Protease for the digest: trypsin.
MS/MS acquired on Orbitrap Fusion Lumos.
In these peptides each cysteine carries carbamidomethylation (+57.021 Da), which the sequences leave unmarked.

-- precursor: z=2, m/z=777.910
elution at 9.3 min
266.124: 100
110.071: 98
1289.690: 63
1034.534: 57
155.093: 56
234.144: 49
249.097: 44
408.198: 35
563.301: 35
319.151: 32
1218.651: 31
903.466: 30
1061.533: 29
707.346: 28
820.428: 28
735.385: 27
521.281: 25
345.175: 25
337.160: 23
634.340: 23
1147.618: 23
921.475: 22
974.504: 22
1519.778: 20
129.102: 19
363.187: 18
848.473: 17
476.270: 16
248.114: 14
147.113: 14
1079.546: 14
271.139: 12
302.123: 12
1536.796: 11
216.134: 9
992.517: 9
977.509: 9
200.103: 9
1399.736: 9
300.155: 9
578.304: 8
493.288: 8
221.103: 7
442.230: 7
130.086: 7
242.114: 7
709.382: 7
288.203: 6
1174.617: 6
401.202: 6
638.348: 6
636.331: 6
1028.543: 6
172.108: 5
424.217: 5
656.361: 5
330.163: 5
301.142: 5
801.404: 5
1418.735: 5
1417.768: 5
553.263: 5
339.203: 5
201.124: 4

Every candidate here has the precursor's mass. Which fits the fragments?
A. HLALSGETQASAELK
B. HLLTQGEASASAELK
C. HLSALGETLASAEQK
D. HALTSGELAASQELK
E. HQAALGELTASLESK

E
Matching the b and y ions to the spectrum gives 3 for A, 3 for B, 3 for C, 3 for D and 24 for E.

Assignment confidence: firm
Identified fragments:
immonium H: 110.071
y1-H2O: 129.102
y1-NH3: 130.086
y1: 147.113
internal-QA-CO: 172.108
internal-QA: 200.103
internal-SL: 201.124
y2-H2O: 216.134
y2: 234.144
b2-H2O: 248.114
b2-NH3: 249.097
b2: 266.124
internal-QAA: 271.139
internal-LGE: 300.155
b3-H2O: 319.151
internal-SLE: 330.163
b3: 337.160
y3-H2O: 345.175
y3: 363.187
internal-GELT: 401.202
b4: 408.198
y4: 476.270
a5: 493.288
b5: 521.281
y5: 563.301
b6: 578.304
y6: 634.340
b7: 707.346
y14^2: 709.382
y7: 735.385
b8: 820.428
y8: 848.473
b9-H2O: 903.466
b9: 921.475
b10-H2O: 974.504
y9: 977.509
b10: 992.517
y10: 1034.534
b11-H2O: 1061.533
b11: 1079.546
y11: 1147.618
b12-H2O: 1174.617
y12: 1218.651
y13: 1289.690
y14-H2O: 1399.736